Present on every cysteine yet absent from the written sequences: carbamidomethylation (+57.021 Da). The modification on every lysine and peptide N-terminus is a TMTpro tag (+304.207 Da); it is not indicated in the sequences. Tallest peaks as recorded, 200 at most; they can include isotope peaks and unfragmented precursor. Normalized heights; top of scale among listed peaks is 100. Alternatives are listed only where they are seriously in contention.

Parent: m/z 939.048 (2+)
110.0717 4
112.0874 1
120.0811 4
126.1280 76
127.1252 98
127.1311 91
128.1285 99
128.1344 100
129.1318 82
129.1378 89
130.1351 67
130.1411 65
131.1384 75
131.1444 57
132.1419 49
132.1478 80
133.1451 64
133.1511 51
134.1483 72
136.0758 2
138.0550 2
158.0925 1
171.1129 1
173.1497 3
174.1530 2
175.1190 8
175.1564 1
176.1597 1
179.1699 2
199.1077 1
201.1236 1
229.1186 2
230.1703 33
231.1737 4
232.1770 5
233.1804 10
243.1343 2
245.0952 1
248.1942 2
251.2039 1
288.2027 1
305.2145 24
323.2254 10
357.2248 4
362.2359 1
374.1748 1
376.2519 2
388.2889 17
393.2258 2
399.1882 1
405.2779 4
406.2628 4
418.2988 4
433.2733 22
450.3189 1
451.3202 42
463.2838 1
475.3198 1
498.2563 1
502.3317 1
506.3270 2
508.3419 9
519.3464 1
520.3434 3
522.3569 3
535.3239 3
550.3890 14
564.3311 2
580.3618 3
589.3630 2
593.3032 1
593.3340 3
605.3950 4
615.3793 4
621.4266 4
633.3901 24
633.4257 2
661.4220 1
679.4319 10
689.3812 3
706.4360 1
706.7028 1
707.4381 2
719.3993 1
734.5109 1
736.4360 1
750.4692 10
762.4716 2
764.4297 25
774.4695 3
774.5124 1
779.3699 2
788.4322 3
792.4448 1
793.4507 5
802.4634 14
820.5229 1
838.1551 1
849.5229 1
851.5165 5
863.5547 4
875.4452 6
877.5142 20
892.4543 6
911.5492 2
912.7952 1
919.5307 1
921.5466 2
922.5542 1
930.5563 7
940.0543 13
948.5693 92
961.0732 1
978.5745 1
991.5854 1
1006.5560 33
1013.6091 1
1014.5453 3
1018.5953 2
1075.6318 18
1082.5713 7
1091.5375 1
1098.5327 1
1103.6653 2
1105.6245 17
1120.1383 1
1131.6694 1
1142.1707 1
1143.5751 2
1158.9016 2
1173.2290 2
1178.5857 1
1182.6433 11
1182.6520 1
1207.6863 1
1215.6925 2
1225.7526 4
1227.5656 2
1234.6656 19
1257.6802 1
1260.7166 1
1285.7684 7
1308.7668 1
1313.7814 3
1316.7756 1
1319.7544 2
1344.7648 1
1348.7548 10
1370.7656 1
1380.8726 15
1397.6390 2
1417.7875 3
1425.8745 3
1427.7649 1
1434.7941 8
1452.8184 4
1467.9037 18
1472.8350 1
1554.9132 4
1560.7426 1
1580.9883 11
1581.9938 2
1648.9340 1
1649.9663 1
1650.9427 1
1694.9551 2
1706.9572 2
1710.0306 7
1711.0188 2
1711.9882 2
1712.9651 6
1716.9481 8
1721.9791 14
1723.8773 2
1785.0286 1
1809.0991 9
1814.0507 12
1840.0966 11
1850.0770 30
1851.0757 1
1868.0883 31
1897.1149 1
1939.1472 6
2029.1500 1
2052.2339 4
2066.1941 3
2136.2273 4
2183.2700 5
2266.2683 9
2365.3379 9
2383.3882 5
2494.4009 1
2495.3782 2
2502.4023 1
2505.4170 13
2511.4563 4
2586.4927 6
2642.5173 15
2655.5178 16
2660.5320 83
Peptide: TGEPIPDELLGK - strong, 90%
PTMs: only the fixed ones
Chemical formula: C72[13C]14H143N15[15N]4O26
Share of listed intensity explained: 57%
Species: Python bivittatus
Peaks accounted for: 126.13 [reporter ion], 127.13 [reporter ion], 127.13 [reporter ion], 128.13 [reporter ion], 128.13 [reporter ion], 129.13 [reporter ion], 129.14 [reporter ion], 130.14 [reporter ion], 130.14 [reporter ion], 131.14 [reporter ion], 131.14 [reporter ion], 132.14 [reporter ion], 132.15 [reporter ion], 133.15 [reporter ion], 133.15 [reporter ion], 134.15 [reporter ion], 305.21 [cleaved tag], 406.26 [b1+], 451.32 [y1+], 463.28 [b2+], 508.34 [y2+], 564.33 [a3+], 621.43 [y3+], 689.38 [b4+], 734.51 [y4+], 774.47 [a5+], 802.46 [b5+], 863.55 [y5+], 978.57 [y6+], 1014.55 [b7+], 1075.63 [y7+], 1285.77 [y9+]

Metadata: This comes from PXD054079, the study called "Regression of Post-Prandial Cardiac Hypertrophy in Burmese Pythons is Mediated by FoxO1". Sampled organism(s): Python bivittatus. Recorded for this sample: material: heart ventricle tissue; mixed: pooled feeding timepoints (TMT multiplex). The proteins were cleaved with trypsin. Spectrometer: Q Exactive HF-X. Where isotope peaks gave a fragment's charge, it was converted to its singly charged m/z.